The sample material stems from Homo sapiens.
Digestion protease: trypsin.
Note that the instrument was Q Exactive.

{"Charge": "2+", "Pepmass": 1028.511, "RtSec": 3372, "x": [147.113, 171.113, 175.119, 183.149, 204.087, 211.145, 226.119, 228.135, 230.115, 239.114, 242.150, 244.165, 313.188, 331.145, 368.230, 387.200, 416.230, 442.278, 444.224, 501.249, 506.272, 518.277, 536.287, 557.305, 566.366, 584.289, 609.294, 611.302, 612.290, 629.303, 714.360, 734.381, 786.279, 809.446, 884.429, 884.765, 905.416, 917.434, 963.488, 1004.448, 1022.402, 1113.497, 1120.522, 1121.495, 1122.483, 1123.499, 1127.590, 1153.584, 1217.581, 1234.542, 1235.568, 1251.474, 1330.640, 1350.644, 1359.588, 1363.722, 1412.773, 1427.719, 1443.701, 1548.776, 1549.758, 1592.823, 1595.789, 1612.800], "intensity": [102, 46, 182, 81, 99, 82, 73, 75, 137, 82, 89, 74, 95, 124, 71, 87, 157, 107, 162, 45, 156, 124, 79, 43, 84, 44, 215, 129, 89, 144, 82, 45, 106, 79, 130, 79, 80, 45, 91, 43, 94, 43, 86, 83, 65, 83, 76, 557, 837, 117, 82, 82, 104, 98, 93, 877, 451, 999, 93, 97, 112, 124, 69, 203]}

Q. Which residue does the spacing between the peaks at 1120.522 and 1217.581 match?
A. A gap of 97.059 fits proline (P), residue mass 97.053.

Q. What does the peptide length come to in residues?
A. 19 residues long.

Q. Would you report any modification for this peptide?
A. Yes, namely oxidation on M17.

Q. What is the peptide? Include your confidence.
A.
- AMAGLGQPLPQEELDAM[+15.9949]IR	firm, 99%

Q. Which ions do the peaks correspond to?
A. 175.119 [y1], 228.135 [int GLG], 242.150 [int AGL], 331.145 [b4], 416.230 [a5], 442.278 [y4-CH4SO], 444.224 [b5], 501.249 [b6], 506.272 [y4], 557.305 [y5-CH4SO], 609.294 [y10^2+], 611.302 [b7-H2O], 612.290 [b7-NH3], 629.303 [b7], 714.360 [y12^2+], 734.381 [y6], 1120.522 [y9], 1153.584 [y10-CH4SO], 1217.581 [y10], 1363.722 [y12-CH4SO], 1427.719 [y12], 1595.789 [y14-NH3], 1612.800 [y14]

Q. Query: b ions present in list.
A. b4, b5, b6 and b7.

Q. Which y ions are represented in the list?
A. y1, y4, y6, y9, y10, y12 and y14.